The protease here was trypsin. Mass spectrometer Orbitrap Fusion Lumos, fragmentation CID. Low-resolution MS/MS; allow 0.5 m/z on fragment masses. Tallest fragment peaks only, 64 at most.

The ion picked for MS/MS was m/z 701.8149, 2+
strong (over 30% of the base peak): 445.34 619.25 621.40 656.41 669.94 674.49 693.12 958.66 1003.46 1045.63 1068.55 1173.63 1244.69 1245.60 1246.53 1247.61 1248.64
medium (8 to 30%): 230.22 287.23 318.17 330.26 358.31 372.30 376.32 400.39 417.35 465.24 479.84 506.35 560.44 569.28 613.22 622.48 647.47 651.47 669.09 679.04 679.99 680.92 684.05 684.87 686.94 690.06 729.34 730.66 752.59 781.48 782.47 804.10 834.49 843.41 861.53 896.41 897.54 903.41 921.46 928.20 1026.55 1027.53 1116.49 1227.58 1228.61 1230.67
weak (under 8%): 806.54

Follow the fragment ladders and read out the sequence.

With a charge of 2+, the precursor at m/z 701.8149 amounts to 1401.615 Da as a neutral molecule.

y series, C-terminal residue first, counted from water plus a proton (19.018):
y 569.28: +550.26 = unidentified residues
y 729.34: +160.06 = C(+57.02)
y 843.41: +114.07 = N
y 1003.46: +160.05 = C(+57.02)
y 1116.49: +113.03 = L/I
Remainder from the last y ion to MH+: 286.13 = G with the terminal +229.16

Starting from a proton (1.007), the b series reads from the N-terminus:
b1 287.23: +286.22 = G with the terminal +229.16
b2 400.39: +113.16 = L/I
b3 560.44: +160.05 = C(+57.02)
b4 674.49: +114.05 = N
b5 834.49: +160.00 = C(+57.02)
b6 921.46: +86.97 = S
b7 1068.55: +147.09 = F
b8 1228.61: +160.06 = C(+57.02)
Remaining mass between the last b ion and MH+ - H2O: 156.00 = R

So the match is [+229.1629]-GIC[+57.0215]NC[+57.0215]SFC[+57.0215]R, and its mass works out to 1401.615 Da. The steps do not tell L from I, so the letters chosen there are not shown by the ladders.

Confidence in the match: very high, 99%
Fragment matches: 569.28 = y4, 729.34 = y5 +C[+57.0215], 843.41 = y6 +N, 1003.46 = y7 +C[+57.0215], 1116.49 = y8 +I, 287.23 = b1 +[+229.1629]-G, 400.39 = b2 +I, 560.44 = b3 +C[+57.0215], 674.49 = b4 +N, 834.49 = b5 +C[+57.0215], 921.46 = b6 +S, 1068.55 = b7 +F, 1228.61 = b8 +C[+57.0215], 318.17 = y2-NH3, 465.24 = y3-NH3, 656.41 = b4-H2O, 903.41 = b6-H2O, 372.30 = a2, 806.54 = a5, 693.12 = prec-H2O^2